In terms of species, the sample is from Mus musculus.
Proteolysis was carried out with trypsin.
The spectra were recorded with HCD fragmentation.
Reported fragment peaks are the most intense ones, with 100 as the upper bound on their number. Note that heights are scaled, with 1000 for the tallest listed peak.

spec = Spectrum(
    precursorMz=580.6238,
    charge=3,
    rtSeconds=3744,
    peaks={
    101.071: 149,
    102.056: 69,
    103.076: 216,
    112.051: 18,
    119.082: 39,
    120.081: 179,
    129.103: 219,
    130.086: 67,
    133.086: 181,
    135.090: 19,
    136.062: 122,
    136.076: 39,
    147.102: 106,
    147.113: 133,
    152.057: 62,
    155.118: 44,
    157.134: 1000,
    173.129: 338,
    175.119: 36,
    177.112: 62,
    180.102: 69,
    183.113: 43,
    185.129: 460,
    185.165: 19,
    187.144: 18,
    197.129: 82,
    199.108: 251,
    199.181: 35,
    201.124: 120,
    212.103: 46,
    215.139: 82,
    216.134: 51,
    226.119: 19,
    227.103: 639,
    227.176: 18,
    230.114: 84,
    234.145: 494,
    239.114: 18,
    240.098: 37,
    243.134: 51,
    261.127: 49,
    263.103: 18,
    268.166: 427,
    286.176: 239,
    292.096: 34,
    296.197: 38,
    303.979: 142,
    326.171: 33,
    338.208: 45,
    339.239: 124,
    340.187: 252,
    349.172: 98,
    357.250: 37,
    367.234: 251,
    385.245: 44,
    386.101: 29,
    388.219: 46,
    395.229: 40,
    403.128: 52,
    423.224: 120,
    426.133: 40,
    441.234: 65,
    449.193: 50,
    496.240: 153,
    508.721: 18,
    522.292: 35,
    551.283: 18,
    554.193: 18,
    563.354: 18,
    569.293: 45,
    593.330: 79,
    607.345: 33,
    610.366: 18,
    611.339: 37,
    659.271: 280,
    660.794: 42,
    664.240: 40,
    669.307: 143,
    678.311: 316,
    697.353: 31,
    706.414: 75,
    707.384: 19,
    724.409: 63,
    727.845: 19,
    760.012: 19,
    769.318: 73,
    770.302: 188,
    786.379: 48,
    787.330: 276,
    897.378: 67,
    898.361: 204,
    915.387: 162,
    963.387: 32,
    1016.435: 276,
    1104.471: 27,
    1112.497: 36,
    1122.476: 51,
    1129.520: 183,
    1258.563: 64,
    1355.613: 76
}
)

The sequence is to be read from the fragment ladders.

Given a precursor m/z of 580.6238 and a charge of 3+, the neutral mass equals 1738.850 Da.

y ions, from the C-terminus, starting at water plus a proton (19.018):
y1 147.113: +128.095 = K
y2 234.145: +87.032 = S
y3 349.172: +115.027 = D
y4 496.240: +147.068 = F
y5 659.271: +163.031 = M(+31.99)
y6 787.330: +128.059 = Q
y7 915.387: +128.057 = Q
y8 1016.435: +101.048 = T
y9 1129.520: +113.085 = L/I
y10 1258.563: +129.043 = E
y11 1355.613: +97.050 = P
Delta mass, final y ion to intact peptide (MH+): 384.24 = a gap that this step does not resolve

b ions, from the N-terminus, starting at a proton (1.007):
b2 185.129: +184.122 = tentatively A + L/I, order unknown
b3 286.176: +101.047 = T
b4 385.245: +99.069 = V
b6 611.339: +226.094 = tentatively E + P, order unknown

Putting the steps together: [184.122 Da]TVPELTQQM(+31.99)FDSK. This is not a full sequence. Any L could be I.

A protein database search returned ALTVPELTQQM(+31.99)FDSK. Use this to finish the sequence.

The gap of 184.122 is AL, calculated 184.121.
Whole peptide: calculated 1738.845 Da, measured 1738.850.

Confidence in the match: strong, 90%
Matched peaks:
- y1+ +K, 147.113
- y2+ +S, 234.145
- y3+ +D, 349.172
- y4+ +F, 496.240
- y5+ +M(+31.99), 659.271
- y6+ +Q, 787.330
- y7+ +Q, 915.387
- y8+ +T, 1016.435
- y8++, 508.721
- y9+ +L, 1129.520
- y10+ +E, 1258.563
- y11+ +P, 1355.613
- y11++, 678.311
- y12++ +V, 727.845
- b2+ +AL, 185.129
- b3+ +T, 286.176
- b4+ +V, 385.245
- b6+ +PE, 611.339
- y1-H2O+, 129.103
- y1-NH3+, 130.086
- y2-H2O+, 216.134
- y6-H2O+, 769.318
- y6-NH3+, 770.302
- y7-H2O+, 897.378
- y7-NH3+, 898.361
- y7-H2O++, 449.193
- y9-NH3+, 1112.497
- y11-H2O++, 669.307
- b3-H2O+, 268.166
- b4-H2O+, 367.234
- b6-H2O+, 593.330
- b7-H2O+, 706.414
- a2+, 157.134
- a4+, 357.250
- internal TV-CO, 173.129
- internal TV-H2O, 183.113
- internal LT-CO, 187.144
- internal VP, 197.129
- internal PE-CO, 199.108
- internal TV, 201.124
- internal TQ-H2O, 212.103
- internal LT, 215.139
- internal PE, 227.103
- internal TQ, 230.114
- internal EL, 243.134
- internal FD, 263.103
- internal QM(+31.99), 292.096
- internal VPE, 326.171
- internal PEL, 340.187
- internal M(+31.99)FD, 426.133
- internal PELT, 441.234
- internal QM(+31.99)FD, 554.193
- internal PELTQ, 569.293
- internal PELTQQ, 697.353
- imm(Q), 101.071
- imm(E), 102.056
- imm(F), 120.081